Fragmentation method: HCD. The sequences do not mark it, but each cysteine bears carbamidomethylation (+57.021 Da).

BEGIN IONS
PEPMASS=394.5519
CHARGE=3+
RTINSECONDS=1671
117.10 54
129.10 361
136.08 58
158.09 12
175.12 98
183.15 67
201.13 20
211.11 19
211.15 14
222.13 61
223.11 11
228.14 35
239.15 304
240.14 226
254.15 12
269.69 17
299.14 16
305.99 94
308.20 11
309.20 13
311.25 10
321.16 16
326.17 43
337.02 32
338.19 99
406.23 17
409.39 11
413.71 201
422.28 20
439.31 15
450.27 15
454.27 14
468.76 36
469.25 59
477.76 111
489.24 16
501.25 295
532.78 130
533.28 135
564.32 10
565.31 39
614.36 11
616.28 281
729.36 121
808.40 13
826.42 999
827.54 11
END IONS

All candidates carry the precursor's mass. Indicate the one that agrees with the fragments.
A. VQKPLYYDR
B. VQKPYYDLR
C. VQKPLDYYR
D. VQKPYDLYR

C, VQKPLDYYR.

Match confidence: almost certain
Matched peaks: 826.42 y(6), 501.25 y(3), 616.28 y(4), 413.71 y(6)^2+, 533.28 y(8)-NH3^2+, 532.78 y(8)-H2O^2+, 729.36 y(5), 477.76 y(7)^2+, 338.19 y(2), 175.12 y(1), 183.15 int PL-CO, 469.25 y(7)-NH3^2+, 136.08 imm(Y), 326.17 int PLD, 468.76 y(7)-H2O^2+, 228.14 b(2), 211.11 b(2)-NH3, 489.24 int PLDY, 321.16 y(2)-NH3, 211.15 int PL, 454.27 int KPLD, 808.40 y(6)-H2O, 158.09 y(1)-NH3